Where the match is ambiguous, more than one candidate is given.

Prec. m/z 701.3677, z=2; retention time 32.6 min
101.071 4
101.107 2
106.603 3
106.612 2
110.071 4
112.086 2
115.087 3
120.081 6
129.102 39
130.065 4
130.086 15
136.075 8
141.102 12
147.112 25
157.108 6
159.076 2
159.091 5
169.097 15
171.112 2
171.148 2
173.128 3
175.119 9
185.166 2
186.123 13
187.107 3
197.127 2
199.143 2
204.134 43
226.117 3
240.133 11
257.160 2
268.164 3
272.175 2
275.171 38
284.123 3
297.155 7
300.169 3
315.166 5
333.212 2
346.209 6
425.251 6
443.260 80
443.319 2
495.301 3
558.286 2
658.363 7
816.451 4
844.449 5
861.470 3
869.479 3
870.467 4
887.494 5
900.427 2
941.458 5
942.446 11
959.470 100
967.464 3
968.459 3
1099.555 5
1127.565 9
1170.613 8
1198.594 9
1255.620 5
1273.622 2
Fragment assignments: 959.470 = b8 | 443.260 = y5 | 204.134 = y2 | 129.102 = y1-H2O | 275.171 = y3 | 147.112 = y1 | 169.097 = int(PA) | 130.086 = y1-NH3 | 186.123 = y2-H2O | 141.102 = int(PA-CO) | 240.133 = int(PAA) | 942.446 = b8-NH3 | 1127.565 = b10 | 1198.594 = b11 | 136.075 = immonium Y | 658.363 = b6 | 297.155 = int(PAAG) | 346.209 = y4 | 1255.620 = b12 | 844.449 = b7 | 941.458 = b8-H2O | 159.091 = immonium W | 816.451 = a7 | 495.301 = b5 | 226.117 = int(PAG) | 187.107 = y2-NH3 | 284.123 = int(DPA) | 257.160 = y3-H2O | 171.112 = int(GL) | 558.286 = y6 | 101.107 = immonium K | 112.086 = immonium R-NH3
Best match: RPAGLYWDPAAGK (99%)
Elemental formula: C65H96N18O17 | Monoisotopic mass: 1400.7201 Da | Mass error: +0.5 ppm | Share of listed intensity explained: 81% | Cleavages seen: 8 of 12 | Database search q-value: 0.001 | Observed mass: 1400.721 Da | Order taken from the database: R1-L5

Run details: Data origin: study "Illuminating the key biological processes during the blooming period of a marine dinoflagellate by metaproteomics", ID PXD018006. Species sampled: Prorocentrum donghaiense. Metaproteomic comparison of field-collected cells of the bloom-forming marine dinoflagellate Prorocentrum donghaiense at non-bloom, mid-bloom and late-bloom stages, asking how high biomass growth is sustained under low CO2 and inorganic nutrients. The deposited runs appear to be high-pH fractions of peptide samples. Recorded for this sample: material: cells (field phytoplankton); setting: coastal sea, dinoflagellate bloom area; extract: tryptic peptides, high-pH reversed-phase fraction. Cleavage enzyme: trypsin. Mass spectrometer: Q Exactive HF. Fragmentation method: HCD.